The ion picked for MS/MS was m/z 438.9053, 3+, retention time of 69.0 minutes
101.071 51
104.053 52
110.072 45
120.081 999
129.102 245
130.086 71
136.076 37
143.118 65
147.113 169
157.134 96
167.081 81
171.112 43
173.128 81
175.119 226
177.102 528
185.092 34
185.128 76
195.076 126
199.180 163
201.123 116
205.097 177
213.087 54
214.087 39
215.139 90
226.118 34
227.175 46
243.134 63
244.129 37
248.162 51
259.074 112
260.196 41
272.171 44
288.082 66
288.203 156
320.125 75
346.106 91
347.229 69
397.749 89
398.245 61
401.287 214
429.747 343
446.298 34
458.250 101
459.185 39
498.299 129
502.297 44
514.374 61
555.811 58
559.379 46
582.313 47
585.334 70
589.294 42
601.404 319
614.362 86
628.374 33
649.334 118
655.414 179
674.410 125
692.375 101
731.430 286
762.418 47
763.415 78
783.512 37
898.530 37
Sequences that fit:
1. GFDPDKPANLLK, 99%
Modified residues: none; Backbone bonds with an ion: 7 of 11
Identified fragments: 120.081 Imm-F, 129.102 y1-H2O, 130.086 y1-NH3, 147.113 y1, 177.102 a2, 205.097 b2, 260.196 y2, 320.125 b3, 498.299 y9++, 555.811 y10++, 655.414 y6, 783.512 y7, 898.530 y8

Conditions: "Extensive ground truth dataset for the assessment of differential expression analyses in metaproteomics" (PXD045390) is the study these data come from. Proteolytic enzyme: trypsin. Instrument and fragmentation method: Orbitrap Exploris 480, HCD.